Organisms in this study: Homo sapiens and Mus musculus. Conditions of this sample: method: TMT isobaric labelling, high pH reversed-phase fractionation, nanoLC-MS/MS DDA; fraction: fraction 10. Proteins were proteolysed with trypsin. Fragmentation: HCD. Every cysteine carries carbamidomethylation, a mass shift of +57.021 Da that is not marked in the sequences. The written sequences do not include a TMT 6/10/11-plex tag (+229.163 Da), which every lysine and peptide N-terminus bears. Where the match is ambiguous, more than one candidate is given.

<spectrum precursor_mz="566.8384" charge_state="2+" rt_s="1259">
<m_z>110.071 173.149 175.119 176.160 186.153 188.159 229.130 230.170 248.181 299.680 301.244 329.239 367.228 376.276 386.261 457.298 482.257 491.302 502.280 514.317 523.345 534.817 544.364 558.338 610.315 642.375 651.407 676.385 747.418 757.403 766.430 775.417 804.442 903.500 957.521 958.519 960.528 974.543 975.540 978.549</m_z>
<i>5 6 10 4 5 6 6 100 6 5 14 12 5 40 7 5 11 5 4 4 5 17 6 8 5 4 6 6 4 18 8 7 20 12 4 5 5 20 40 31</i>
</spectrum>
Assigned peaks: y1 376.276; y2 491.302; y4 676.385; y5 747.418; y6 804.442; b1 329.239; b2 386.261; b3 457.298; b4 514.317; b5 642.375; b6 757.403; a1 301.244; intact tag 230.170
First choice: VGAGQDK
Estimated confidence: 0.99
Mods: only the fixed ones
Calculated mass: 1131.6654 Da
Share of listed intensity explained: 49%
Bonds covered: 6 of 6
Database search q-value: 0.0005
Precursor neutral mass: 1131.662 Da
Residues the ladder does not order: none